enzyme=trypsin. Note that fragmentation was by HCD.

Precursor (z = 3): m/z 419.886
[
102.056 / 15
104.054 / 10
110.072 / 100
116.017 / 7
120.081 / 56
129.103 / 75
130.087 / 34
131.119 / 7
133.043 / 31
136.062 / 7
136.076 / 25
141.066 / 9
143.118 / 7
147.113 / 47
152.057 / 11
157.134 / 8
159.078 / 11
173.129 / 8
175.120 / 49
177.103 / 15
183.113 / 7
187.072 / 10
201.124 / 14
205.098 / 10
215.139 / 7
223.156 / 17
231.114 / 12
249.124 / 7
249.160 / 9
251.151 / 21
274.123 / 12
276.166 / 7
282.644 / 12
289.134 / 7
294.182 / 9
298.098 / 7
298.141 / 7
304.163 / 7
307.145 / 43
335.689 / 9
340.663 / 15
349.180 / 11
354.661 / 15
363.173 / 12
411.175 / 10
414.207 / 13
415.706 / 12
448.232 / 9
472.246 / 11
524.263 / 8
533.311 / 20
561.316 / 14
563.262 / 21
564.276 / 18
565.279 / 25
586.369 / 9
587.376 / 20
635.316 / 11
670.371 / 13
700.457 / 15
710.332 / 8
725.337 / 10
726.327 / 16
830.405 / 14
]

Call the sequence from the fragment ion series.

The 3+ precursor at m/z 419.886 corresponds to a neutral mass of 1256.636 Da.

Starting from water plus a proton (19.018), the y series reads from the C-terminus:
y1 147.113: +128.095 = K
y2 307.145: +160.032 = C(+57.02)
y4 533.311: +226.166 = tentatively L/I + L/I
y5 670.371: +137.060 = H
y6 830.405: +160.034 = C(+57.02)
From: last y ion; to: whole peptide (MH+); difference: 427.24 = a stretch of undetermined residues

Putting the steps together: [427.24 Da]C[+57.0215]H[226.166 Da]C[+57.0215]K. This is not a full sequence.

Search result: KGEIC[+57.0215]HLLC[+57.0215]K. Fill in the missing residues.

427.24 Da is KGEI, whose residues add up to 427.243.
226.166 Da is LL, whose residues add up to 226.168.
The whole peptide comes to 1256.637 Da, against 1256.636 measured.

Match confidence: confident, 99%
Matched peaks:
110.072,immonium H
129.103,y1-18
147.113,y1
307.145,y2
130.087,y1-17
133.043,immonium C(cam)
565.279,y9^2+
533.311,y4
102.056,immonium E
354.661,b6-17^2+
830.405,y6
670.371,y5
414.207,p-17^3+
363.173,b6^2+
415.706,y6^2+
472.246,y7^2+
725.337,b6
335.689,y5^2+
524.263,int IC[+57.0215]HL
289.134,y2-18
298.141,b3-17